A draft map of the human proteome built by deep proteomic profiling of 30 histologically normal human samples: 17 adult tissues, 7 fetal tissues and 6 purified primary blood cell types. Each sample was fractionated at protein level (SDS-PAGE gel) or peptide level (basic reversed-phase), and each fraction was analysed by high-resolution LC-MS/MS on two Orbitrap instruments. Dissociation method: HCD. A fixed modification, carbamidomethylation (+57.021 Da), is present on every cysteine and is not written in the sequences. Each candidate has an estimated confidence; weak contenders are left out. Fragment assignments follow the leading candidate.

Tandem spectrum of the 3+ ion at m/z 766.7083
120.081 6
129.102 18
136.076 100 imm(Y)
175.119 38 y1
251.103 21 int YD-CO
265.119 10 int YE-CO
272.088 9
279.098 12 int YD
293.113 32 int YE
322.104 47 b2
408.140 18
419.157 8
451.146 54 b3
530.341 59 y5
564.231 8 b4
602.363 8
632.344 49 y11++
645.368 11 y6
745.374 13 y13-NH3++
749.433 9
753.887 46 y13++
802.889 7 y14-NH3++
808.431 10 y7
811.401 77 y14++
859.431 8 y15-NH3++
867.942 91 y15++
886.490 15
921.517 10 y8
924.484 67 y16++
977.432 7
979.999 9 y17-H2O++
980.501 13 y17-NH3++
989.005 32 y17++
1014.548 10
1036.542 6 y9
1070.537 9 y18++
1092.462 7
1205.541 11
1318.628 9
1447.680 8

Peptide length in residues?
19 residues.

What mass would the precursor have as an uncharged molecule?
2297.103 Da, the result of (m/z minus 1.00728) times 3.

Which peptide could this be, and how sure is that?
[Carbamyl]-DYELIDQDARDLYDAGVKR (prob. 99%)

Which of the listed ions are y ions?
y1, y5, y6, y7, y8, y9, y11, y13, y14, y15, y16, y17 and y18.

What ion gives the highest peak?
The ion observed at m/z 136.076 is imm(Y). It represents the immonium ion of tyrosine.